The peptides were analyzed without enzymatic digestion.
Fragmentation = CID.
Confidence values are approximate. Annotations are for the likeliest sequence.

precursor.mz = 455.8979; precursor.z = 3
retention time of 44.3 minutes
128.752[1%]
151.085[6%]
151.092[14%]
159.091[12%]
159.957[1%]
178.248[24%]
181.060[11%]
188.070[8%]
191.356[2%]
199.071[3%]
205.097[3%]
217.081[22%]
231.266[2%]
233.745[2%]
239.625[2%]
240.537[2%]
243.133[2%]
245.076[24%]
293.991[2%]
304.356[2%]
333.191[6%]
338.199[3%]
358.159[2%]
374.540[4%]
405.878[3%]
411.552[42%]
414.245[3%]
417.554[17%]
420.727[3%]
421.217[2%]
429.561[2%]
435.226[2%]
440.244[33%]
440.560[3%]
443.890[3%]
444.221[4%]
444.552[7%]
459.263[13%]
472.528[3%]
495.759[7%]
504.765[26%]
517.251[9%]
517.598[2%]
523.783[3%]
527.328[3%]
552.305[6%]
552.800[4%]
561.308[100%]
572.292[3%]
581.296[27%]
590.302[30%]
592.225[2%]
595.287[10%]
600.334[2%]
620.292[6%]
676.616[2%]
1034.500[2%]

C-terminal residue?
Tryptophan, symbol W.

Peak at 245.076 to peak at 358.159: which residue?
The distance between the peaks is 113.083, which fits the residue mass of leucine or isoleucine (L/I), 113.084.

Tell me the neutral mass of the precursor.
From (m/z − 1.00728) × 3 we get 1364.672 Da.

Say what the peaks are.
159.091 (imm(W)); 205.097 (y(1)); 217.081 (a(2)); 243.133 (internal EI); 245.076 (b(2)); 333.191 (y(2)); 358.159 (b(3)); 374.540 (y(8)+++); 414.245 (internal ERK); 417.554 (y(9)+++); 440.244 (y(6)++); 495.759 (y(7)-H2O++); 504.765 (y(7)++); 517.251 (b(8)++); 527.328 (internal IERK); 552.305 (y(8)-H2O++); 552.800 (y(8)-NH3++); 561.308 (y(8)++); 572.292 (b(9)-H2O++); 581.296 (b(9)++); 595.287 (y(4))

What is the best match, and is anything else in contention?
DEIERKFDKW
Estimated probability: 99%